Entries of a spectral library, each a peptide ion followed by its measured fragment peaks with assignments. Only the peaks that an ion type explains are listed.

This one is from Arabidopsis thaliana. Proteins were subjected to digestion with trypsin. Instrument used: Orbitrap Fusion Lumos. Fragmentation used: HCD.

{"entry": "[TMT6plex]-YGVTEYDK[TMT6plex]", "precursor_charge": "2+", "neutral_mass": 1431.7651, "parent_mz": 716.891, "peak_list": [[230.170,100,"intact tag"],[365.239,15,"a1"],[376.276,77,"y1"],[393.234,27,"b1"],[450.256,24,"b2"],[491.303,15,"y2"],[521.329,11,"a3"],[549.324,29,"b3"],[650.371,16,"b4"],[654.366,23,"y3"],[707.884,11,"parent-H2O 2+"],[751.421,6,"a5"],[779.414,23,"b5"],[783.409,15,"y4"],[884.456,31,"y5"],[942.477,9,"b6"],[983.525,6,"y6"],[1040.545,33,"y7"],[1057.503,48,"b7"]]}
Match probability: 99%

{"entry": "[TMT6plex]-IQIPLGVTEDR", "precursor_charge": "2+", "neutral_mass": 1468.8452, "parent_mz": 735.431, "peak_list": [[158.092,5,"y1-NH3"],[175.119,57,"y1"],[230.170,78,"intact tag"],[268.166,5,"PLG internal"],[273.119,9,"y2-NH3"],[290.146,36,"y2"],[315.260,32,"a1"],[343.255,48,"b1"],[443.319,7,"a2"],[471.314,88,"b2"],[503.210,6,"y4-NH3"],[520.236,5,"y4"],[556.402,34,"a3"],[584.398,71,"b3"],[676.328,8,"y6"],[726.424,14,"parent-H2O 2+"],[726.917,10,"parent-NH3 2+"],[789.409,6,"y7"],[794.534,11,"b5"],[851.556,25,"b6"],[869.440,10,"y8-NH3"],[886.463,100,"y8"],[922.629,5,"a7"],[950.624,17,"b7"],[999.548,24,"y9"],[1109.594,5,"y10-H2O"],[1110.582,19,"y10-NH3"],[1127.606,53,"y10"],[1180.714,10,"b9"],[1295.731,23,"b10"]]}
Match probability: 99%

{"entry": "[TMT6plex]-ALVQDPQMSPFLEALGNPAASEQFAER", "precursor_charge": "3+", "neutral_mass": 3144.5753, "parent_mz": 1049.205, "peak_list": [[120.081,5,"imm(F)"],[169.097,5,"PA internal"],[175.119,16,"y1"],[217.133,19,"PF-CO internal"],[226.118,12,"PQ internal"],[230.170,9,"intact tag"],[243.134,4,"LE internal"],[245.128,23,"PF internal"],[301.208,7,"b1"],[304.162,4,"y2"],[314.171,5,"LEA internal"],[332.161,4,"SPF internal"],[341.146,4,"QDP internal"],[358.212,9,"PFL internal"],[375.198,6,"y3"],[414.291,15,"b2"],[445.245,4,"SPFL internal"],[487.255,14,"PFLE internal"],[513.360,22,"b3"],[522.268,8,"y4"],[558.296,7,"PFLEA internal"],[584.268,4,"PAASEQ internal"],[633.297,3,"y5-NH3"],[641.418,18,"b4"],[650.328,10,"y5"],[756.446,100,"b5"],[779.368,6,"y6"],[866.402,17,"y7"],[919.432,5,"y8-H2O"],[937.437,15,"y8"],[953.568,5,"a7"],[981.557,35,"b7"],[1008.473,9,"y9"],[1084.606,4,"a8"],[1105.527,65,"y10"],[1112.598,26,"b8"],[1171.635,7,"a9"],[1181.617,17,"b9-H2O"],[1199.628,36,"b9"],[1219.568,14,"y11"],[1276.590,53,"y12"],[1389.678,10,"y13"],[1390.676,12,"y13 M+1"],[1460.711,9,"y14"],[1461.715,9,"y14 M+1"]]}
Match probability: 99%

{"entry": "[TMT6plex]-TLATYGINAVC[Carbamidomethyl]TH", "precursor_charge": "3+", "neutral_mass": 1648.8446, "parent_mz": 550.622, "peak_list": [[110.071,10,"imm(H)"],[136.076,69,"imm(Y)"],[143.118,21,"GI-CO internal"],[156.077,36,"y1"],[158.093,6,"NA-CO internal"],[171.113,9,"GI internal"],[186.087,6,"NA internal"],[228.135,6,"IN internal"],[230.170,14,"intact tag"],[239.115,7,"y2-H2O"],[257.125,19,"y2"],[285.156,13,"GIN internal"],[331.218,8,"b1"],[417.156,38,"y3"],[444.302,17,"b2"],[515.340,40,"b3"],[516.224,23,"y4"],[587.261,16,"y5"],[588.391,6,"a4"],[598.377,32,"b4-H2O"],[616.387,69,"b4"],[684.278,9,"y6-NH3"],[701.303,31,"y6"],[751.455,6,"a5"],[761.440,7,"b5-H2O"],[779.450,17,"b5"],[818.463,7,"b6-H2O"],[836.471,100,"b6"],[854.383,4,"y8-NH3"],[871.407,8,"y8"],[949.554,8,"b7"]]}
Match probability: 99%